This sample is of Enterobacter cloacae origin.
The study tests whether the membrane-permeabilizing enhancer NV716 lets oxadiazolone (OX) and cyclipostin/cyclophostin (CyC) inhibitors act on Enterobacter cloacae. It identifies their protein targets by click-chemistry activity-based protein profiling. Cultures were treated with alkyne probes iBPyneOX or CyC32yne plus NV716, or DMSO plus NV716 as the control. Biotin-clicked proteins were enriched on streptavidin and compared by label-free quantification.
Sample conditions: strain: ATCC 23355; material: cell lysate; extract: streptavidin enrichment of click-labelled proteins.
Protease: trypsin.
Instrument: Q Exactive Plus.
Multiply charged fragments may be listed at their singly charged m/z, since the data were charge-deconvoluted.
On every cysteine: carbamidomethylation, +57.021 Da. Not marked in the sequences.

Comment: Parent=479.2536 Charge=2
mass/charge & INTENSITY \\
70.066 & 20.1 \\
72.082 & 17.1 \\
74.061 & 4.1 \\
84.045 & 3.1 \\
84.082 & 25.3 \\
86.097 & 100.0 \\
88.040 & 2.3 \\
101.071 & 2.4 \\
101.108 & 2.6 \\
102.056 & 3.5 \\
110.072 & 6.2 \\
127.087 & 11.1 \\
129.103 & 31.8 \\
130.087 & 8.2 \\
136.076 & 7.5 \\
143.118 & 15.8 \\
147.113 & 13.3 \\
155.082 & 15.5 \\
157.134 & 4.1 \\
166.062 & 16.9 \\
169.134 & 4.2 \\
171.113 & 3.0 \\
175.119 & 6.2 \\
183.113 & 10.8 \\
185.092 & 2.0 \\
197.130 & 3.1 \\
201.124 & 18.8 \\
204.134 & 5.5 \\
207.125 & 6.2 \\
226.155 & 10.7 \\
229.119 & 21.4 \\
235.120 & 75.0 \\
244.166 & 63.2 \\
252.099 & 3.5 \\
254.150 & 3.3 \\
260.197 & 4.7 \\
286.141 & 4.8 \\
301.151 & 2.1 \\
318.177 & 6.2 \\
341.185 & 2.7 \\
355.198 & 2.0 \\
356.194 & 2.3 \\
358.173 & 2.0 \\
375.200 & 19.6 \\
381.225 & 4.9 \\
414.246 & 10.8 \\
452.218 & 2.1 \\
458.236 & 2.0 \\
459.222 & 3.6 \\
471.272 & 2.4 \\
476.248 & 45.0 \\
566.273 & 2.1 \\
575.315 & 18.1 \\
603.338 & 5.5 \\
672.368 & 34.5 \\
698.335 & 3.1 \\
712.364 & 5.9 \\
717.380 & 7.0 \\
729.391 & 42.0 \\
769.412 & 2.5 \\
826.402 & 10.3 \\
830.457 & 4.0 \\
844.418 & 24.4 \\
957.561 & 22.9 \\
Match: LDGPVTGNGK (99%)
Calculated monoisotopic mass: 956.4927 Da
Mass error: -0.1 ppm
Bond coverage: 9 of 9
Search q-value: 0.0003
Annotation: 147.113 y1, 204.134 y2, 318.177 y3, 375.200 y4, 476.248 y5, 575.315 y6, 672.368 y7, 729.391 y8, 844.418 y9, 229.119 b2, 286.141 b3, 129.103 y1-H2O, 130.087 y1-NH3, 301.151 y3-NH3, 358.173 y4-NH3, 458.236 y5-H2O, 459.222 y5-NH3, 712.364 y8-NH3, 356.194 y8-H2O^2+, 826.402 y9-H2O, 201.124 a2, 127.087 internal-GP-CO, 155.082 internal-GP, 169.134 internal-PV-CO, 197.130 internal-PV, 254.150 internal-GPV, 355.198 internal-GPVT, 70.066 immonium P, 72.082 immonium V, 74.061 immonium T, 84.082 immonium K-NH3, 86.097 immonium L/I, 88.040 immonium D, 101.108 immonium K